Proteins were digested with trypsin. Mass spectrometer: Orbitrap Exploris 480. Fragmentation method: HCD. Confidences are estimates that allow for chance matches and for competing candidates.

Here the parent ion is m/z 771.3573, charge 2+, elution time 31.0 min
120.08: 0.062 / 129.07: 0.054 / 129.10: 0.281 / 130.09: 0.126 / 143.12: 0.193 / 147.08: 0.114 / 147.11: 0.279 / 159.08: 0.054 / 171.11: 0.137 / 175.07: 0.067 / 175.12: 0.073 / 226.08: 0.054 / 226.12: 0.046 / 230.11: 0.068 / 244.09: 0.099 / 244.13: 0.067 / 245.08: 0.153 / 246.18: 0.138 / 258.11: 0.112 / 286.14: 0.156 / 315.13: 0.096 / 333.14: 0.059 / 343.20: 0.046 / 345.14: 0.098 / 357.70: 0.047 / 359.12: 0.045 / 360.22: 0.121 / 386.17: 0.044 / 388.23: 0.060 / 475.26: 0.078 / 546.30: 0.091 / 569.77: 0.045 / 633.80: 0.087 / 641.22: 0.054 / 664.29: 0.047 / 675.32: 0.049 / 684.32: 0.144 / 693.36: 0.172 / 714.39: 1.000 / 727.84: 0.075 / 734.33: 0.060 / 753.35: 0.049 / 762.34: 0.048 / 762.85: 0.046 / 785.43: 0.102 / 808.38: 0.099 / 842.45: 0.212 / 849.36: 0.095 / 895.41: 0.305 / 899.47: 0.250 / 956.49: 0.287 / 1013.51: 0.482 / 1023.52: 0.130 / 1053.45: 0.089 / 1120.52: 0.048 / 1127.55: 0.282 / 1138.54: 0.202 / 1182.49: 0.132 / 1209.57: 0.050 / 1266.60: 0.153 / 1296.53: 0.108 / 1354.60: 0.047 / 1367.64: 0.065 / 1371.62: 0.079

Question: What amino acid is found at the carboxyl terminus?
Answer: Lysine (K)

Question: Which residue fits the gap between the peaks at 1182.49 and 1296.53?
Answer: That is a gap of 114.04, so it matches asparagine (N) (residue mass 114.04).

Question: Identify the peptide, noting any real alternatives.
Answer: SSTGADKSDGFENVK
Probability: 0.99

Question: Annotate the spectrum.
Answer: y1 = 147.11 | y2 = 246.18 | y3 = 360.22 | y6 = 693.36 | y7 = 808.38 | y8 = 895.41 | y9 = 1023.52 | y10 = 1138.54 | y10²⁺ = 569.77 | y11 = 1209.57 | y12 = 1266.60 | y12²⁺ = 633.80 | y13 = 1367.64 | y13²⁺ = 684.32 | y14²⁺ = 727.84 | b2 = 175.07 | b4 = 333.14 | b8 = 734.33 | b9 = 849.36 | b11 = 1053.45 | b12 = 1182.49 | b13 = 1296.53 | y1-H2O = 129.10 | y1-NH3 = 130.09 | y3-NH3 = 343.20 | y10-H2O = 1120.52 | y13-H2O²⁺ = 675.32 | b3-H2O = 258.11 | b4-H2O = 315.13 | b5-H2O = 386.17 | a2 = 147.08 | p-H2O²⁺ = 762.34 | internal GA = 129.07 | internal TG = 159.08 | internal EN-H2O = 226.08 | internal TGA = 230.11 | internal EN = 244.09 | internal DK = 244.13 | internal TGAD = 345.14 | imm. F = 120.08
Another precursor seems to contribute: AVDENGGGGAPAASAAAR, 2+, precursor 771.37. Ions: b2 = 171.11 | y1 = 175.12 | b3 = 286.14 | y4 = 388.23 | y5 = 475.26 | y6 = 546.30 | y8 = 714.39 | y9 = 785.43 | y10 = 842.45 | y11 = 899.47 | y12 = 956.49 | y13 = 1013.51 | y14 = 1127.55 | y16 = 1371.62